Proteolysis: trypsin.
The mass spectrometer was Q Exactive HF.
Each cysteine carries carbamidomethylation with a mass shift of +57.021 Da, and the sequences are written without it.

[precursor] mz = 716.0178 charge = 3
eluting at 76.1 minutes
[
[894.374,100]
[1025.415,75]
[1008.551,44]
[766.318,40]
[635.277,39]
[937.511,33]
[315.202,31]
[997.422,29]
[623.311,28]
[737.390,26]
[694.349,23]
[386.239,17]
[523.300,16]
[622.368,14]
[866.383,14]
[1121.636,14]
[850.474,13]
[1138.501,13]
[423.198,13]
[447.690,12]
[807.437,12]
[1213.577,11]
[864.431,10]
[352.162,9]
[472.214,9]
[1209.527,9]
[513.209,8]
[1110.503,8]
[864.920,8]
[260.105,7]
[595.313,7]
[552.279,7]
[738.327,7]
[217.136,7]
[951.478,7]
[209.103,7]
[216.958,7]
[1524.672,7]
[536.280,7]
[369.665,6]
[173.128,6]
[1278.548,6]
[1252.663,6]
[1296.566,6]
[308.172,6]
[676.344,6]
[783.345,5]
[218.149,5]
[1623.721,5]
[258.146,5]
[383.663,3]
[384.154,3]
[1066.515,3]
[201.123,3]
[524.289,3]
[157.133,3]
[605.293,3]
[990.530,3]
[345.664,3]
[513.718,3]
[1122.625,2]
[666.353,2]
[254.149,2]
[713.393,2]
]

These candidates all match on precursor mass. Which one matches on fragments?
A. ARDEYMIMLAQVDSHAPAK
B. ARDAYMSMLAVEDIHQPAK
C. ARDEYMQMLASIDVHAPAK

C

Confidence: 0.99
Peak labels: {"b7": 894.374, "b8": 1025.415, "y10": 1008.551, "b6": 766.318, "b5": 635.277, "y9": 937.511, "y3": 315.202, "a8": 997.422, "y7": 737.390, "y4": 386.239, "y5": 523.300, "y6": 622.368, "a7": 866.383, "y11": 1121.636, "y8": 850.474, "b9": 1138.501, "internal DVHA": 423.198, "b7^2": 447.690, "internal DVH": 352.162, "b4": 472.214, "b10": 1209.527, "b8^2": 513.209, "a9": 1110.503, "internal MQ": 260.105, "a6": 738.327, "internal HA": 209.103, "b13": 1524.672, "b11-H2O": 1278.548, "y12": 1252.663, "b11": 1296.566, "internal VHA": 308.172, "y2": 218.149, "b6^2": 383.663, "y2-NH3": 201.123, "y10-H2O": 990.530}